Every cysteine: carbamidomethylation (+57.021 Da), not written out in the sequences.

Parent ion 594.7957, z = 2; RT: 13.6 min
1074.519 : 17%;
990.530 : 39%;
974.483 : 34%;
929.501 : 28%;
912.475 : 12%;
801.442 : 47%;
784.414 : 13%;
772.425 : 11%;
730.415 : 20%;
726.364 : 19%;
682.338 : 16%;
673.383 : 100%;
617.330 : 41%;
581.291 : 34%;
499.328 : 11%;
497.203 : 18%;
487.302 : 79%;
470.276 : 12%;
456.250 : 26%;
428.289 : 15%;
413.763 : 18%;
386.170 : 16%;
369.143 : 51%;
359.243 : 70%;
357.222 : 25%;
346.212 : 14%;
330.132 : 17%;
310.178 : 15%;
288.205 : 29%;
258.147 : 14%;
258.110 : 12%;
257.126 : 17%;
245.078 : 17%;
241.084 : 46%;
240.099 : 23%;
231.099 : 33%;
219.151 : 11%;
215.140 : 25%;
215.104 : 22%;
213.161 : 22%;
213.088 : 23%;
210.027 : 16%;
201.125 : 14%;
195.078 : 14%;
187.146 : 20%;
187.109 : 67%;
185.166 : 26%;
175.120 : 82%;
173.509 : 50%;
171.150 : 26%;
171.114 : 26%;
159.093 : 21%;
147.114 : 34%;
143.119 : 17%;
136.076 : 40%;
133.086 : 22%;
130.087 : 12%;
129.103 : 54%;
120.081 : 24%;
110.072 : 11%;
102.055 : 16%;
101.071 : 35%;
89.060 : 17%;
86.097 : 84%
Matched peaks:
y1 147.11
y3 346.21
y6 617.33
y7 730.42
y9 974.48
b2 215.10
b3 330.13
y1-H2O 129.10
y1-NH3 130.09
y2-NH3 258.15
a2 187.11
imm L/I 86.10
imm Q 101.07
imm E 102.06
Proposed sequence: DVDELGDVAQK (0.90)
Modified residues: none; Calculated monoisotopic mass: 1187.5670 Da; Share of listed intensity explained: 25%; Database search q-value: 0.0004; Species: Saccharomyces cerevisiae; Neutral mass: 1187.577 Da; Specificity: one end was not made by the enzyme
Likely interfering peptide: EEQQWQAIR/2 at m/z 594.29, with y1 175.12, y2 288.21, y3 359.24, y4 487.30, y5 673.38, y6 801.44, y7 929.50

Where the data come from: This one is from Saccharomyces cerevisiae. Sample details: method: nano C18 LC, Orbitrap Fusion DDA, label-free. Proteins were subjected to digestion with trypsin. Tandem mass spectra were obtained by HCD.